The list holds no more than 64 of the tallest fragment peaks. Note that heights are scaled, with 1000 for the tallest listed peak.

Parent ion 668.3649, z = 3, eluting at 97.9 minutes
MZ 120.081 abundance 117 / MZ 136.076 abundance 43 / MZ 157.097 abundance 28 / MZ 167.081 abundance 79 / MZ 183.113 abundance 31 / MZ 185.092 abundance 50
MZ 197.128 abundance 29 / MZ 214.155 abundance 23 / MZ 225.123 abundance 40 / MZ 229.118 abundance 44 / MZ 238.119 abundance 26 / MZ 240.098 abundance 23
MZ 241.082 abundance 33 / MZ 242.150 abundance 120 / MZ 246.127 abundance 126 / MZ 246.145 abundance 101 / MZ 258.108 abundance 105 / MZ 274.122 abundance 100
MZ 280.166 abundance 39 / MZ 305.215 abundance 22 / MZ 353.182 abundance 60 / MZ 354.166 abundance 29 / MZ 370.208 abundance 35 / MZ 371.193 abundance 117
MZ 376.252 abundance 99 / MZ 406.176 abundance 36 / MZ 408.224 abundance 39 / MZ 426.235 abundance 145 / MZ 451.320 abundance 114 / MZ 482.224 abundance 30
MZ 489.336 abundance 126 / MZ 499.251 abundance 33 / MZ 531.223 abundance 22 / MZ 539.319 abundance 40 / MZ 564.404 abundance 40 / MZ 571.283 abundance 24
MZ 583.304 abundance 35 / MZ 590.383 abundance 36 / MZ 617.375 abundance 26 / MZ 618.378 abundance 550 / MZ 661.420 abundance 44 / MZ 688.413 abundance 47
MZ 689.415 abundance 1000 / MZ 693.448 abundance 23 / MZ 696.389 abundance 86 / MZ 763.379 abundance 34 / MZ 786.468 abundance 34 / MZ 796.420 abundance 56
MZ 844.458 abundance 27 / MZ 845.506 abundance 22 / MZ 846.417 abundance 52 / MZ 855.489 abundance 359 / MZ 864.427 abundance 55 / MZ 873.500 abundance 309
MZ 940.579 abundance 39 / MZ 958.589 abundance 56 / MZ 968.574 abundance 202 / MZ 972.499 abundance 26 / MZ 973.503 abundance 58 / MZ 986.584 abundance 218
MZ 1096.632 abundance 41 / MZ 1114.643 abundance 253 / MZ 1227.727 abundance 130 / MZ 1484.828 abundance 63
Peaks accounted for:
246.145 y2 +LN
406.176 y3 +C(cam)
376.252 b1 +(tmtpro)-A
489.336 b2 +L
618.378 b3 +E
689.415 b4 +A
786.468 b5 +P
873.500 b6 +S
986.584 b7 +I
1114.643 b8 +Q
1227.727 b9 +I
1484.828 b11 +QE
229.118 y2-NH3
855.489 b6-H2O
968.574 b7-H2O
1096.632 b8-H2O
590.383 a3
661.420 a4
845.506 a6
958.589 a7
157.097 int PS-CO
167.081 int PS-H2O
185.092 int PS
214.155 int IQ-CO
240.098 int QE-H2O
242.150 int IQ
246.127 int LC(cam)-CO
258.108 int QE
274.122 int LC(cam)
353.182 int IQE-H2O
370.208 int QIQ
371.193 int IQE
426.235 int PSIQ
499.251 int QIQE
531.223 int QELC(cam)
539.319 int PSIQI
305.215 intact tag
First choice: (tmtpro)-ALEAPSIQIQELC(cam)LN
How sure: almost certain
PTMs: a TMTpro tag on the N-terminus and carbamidomethylation on C13; Monoisotopic mass: 2002.0730 Da; Error: -0.0 ppm; Cleavages seen: 12 of 14; Observed mass: 2002.073 Da

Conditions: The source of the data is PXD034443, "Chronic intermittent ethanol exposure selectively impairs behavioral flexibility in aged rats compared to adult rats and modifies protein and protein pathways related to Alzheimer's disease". The sample material stems from Rattus norvegicus. Experimental condition: material: hippocampus; time: young adult (8 weeks old at start); tmt mix: ethanol gavage and water gavage rats; fraction: 23. For digestion, trypsin was used. Instrument of acquisition: Q Exactive HF.